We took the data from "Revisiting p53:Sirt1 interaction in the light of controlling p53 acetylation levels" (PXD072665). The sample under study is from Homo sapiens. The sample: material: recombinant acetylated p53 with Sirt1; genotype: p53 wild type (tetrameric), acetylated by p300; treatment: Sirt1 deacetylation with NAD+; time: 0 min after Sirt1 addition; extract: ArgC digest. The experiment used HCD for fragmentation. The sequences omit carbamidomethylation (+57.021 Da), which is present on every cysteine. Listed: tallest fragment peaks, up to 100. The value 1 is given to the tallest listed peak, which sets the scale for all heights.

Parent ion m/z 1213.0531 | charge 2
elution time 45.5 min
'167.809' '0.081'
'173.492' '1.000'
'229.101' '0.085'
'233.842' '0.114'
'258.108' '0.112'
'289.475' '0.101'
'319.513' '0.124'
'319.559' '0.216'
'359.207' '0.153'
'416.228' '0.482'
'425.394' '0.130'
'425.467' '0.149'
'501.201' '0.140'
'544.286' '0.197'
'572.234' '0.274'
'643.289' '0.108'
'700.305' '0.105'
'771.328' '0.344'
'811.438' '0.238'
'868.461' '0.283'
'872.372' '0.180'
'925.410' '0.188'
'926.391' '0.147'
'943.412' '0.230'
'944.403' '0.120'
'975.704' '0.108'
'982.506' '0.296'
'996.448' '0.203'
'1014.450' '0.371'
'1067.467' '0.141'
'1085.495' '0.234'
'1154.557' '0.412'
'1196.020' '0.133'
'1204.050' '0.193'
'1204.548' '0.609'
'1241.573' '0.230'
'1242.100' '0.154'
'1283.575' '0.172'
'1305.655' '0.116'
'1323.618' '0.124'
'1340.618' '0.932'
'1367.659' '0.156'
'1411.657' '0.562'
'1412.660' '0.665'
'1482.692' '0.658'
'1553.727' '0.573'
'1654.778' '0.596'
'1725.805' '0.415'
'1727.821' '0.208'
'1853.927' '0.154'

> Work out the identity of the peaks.
y14 = 1340.618; y15 M+1 = 1412.660; y16 = 1482.692; precursor-17^2 = 1204.548; y18 = 1654.778; y17 = 1553.727; y15 = 1411.657; y4 = 416.228; y19 = 1725.805; y12 = 1154.557; b11 = 1014.450; b8 = 771.328; y10 = 982.506; y9 = 868.461; b6 = 572.234; y8 = 811.438; b12 = 1085.495; b10 = 943.412; b11-18 = 996.448; y5 = 544.286; precursor-18^2 = 1204.050; b10-18 = 925.410; b9 = 872.372; y13 = 1283.575; y3 = 359.207; b10-17 = 926.391; b12-18 = 1067.467; b5 = 501.201; y14-17 = 1323.618; int EQ = 258.108

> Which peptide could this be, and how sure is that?
GGEQEAQATAAAGEGDNGPGLQGPSR
Est. probability: 0.99

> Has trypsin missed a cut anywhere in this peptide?
Missed sites: 0.

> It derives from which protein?
NAD-dependent protein deacetylase sirtuin-1 (SIRT1, Q96EB6), residues 87 to 112.

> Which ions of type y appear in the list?
y3, y4, y5, y8, y9, y10, y12, y13, y14, y15, y16, y17, y18 and y19.